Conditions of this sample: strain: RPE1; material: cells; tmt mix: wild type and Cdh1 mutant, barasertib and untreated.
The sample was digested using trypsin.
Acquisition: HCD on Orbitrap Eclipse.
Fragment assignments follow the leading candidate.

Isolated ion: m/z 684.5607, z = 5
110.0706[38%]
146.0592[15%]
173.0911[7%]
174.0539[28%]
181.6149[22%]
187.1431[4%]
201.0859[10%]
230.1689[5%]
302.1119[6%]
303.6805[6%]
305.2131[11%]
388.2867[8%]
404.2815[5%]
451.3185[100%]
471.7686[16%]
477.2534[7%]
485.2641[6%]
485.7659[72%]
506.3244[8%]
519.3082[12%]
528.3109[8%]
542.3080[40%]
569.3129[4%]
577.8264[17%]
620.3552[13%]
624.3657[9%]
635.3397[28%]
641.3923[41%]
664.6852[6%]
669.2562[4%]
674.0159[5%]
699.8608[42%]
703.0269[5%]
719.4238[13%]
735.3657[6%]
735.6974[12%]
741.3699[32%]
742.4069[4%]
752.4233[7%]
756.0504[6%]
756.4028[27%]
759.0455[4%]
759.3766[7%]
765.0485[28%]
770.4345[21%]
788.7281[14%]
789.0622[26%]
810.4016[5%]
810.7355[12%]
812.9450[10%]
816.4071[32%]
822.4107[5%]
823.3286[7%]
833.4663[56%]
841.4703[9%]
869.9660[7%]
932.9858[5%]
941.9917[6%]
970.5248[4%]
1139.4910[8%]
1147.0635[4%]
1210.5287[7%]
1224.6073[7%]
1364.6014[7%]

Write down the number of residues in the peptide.
Its length is 26 residues.

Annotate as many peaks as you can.
y1 +K[+304.2071] = 451.3185, y2 +W[+3.9949] = 641.3923, y3 +E = 770.4345, y4 +A = 841.4703, b1 +[+304.2071]-V = 404.2815, b2 +D = 519.3082, b3 +T = 620.3552, b4 +V = 719.4238, b5 +N = 833.4663, b6 +H = 970.5248, b6(2+) = 485.7659, b7(2+) +L = 542.3080, b8(2+) +A = 577.8264, b9(2+) +D = 635.3397, b10(2+) +E = 699.8608, b11(2+) +L = 756.4028, b12(2+) +I = 812.9450, b13(2+) +N = 869.9660, b15(2+) +SG = 941.9917, b16(3+) +H = 674.0159, b17(3+) +S = 703.0269, b18(3+) +D = 741.3699, b19(2+) +A = 1147.0635, b19(3+) = 765.0485, b20(3+) +A = 788.7281, b21(3+) +T = 822.4107, y2-17 = 624.3657, y3-18 = 752.4233, b6-17(2+) = 477.2534, b8-17(2+) = 569.3129, b15-18(2+) = 932.9858, b21-17(2+) = 1224.6073, AT internal = 173.0911, AE internal = 201.0859, immonium H = 110.0706, tag ion = 305.2131, b20(3+) 13C = 789.0622

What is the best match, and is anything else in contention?
[+304.2071]-VDTVNHLADELINSGHSDAATIAEW[+3.9949]K[+304.2071] (90%)

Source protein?
Spectrin beta chain, non-erythrocytic 1 (SPTBN1, Q01082), residues 1755 to 1780.

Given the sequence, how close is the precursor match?
The theoretical value, m/z 684.5605, yields a relative error of +0.3 ppm.

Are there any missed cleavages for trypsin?
No missed cleavages.